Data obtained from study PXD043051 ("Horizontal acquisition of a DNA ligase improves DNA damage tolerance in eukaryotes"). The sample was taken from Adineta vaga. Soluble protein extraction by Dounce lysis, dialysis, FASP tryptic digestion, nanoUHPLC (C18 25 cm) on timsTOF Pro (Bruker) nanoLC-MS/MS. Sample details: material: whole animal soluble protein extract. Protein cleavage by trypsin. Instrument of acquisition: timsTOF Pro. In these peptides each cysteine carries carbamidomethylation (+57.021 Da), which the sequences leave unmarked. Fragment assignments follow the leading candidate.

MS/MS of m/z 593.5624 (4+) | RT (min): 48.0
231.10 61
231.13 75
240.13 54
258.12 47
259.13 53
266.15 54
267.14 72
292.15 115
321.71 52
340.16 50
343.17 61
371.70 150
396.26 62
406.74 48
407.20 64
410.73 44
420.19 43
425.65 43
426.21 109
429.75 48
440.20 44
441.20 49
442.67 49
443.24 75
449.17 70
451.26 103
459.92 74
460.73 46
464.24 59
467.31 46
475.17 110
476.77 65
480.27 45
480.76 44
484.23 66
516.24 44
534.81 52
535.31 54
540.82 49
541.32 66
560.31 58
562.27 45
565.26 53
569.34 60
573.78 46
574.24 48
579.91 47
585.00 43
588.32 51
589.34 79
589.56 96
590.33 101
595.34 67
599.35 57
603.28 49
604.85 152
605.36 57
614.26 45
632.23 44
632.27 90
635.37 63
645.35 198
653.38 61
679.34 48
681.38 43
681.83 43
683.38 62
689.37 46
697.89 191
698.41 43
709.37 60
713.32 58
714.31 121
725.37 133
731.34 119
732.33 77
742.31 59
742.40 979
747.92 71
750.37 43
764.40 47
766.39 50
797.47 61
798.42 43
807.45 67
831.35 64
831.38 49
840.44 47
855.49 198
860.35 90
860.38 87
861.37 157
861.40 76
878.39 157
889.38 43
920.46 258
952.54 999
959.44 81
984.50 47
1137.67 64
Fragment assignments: 451.26 y3 +LYR; 588.32 y4 +H; 645.35 y5 +G; 742.40 y6 +P; 371.70 y6++; 855.49 y7 +I; 952.54 y8 +P; 476.77 y8++; 540.82 y9++ +K; 1137.67 y10 +G; 569.34 y10++; 604.85 y11++ +A; 697.89 y12++ +W; 984.50 y17++; 878.39 b7; 725.37 y6-NH3; 689.37 y12-NH3++; 240.13 b2-NH3; 731.34 b6-H2O; 732.33 b6-NH3; 860.38 b7-H2O; 861.37 b7-NH3; 959.44 b8-H2O; 750.37 b13-NH3++; 231.10 internal-ET; 258.12 internal-WA; 396.26 internal-GKPI; 443.24 internal-WAGK; 475.17 internal-DETE; 516.24 internal-TEVW; 541.32 y9++ 13C
Peptide matches: {"QKFDETEVWAGKPIPGHLYR": "confident"}
Mods: none
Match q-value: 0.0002
Neutral mass: 2370.220 Da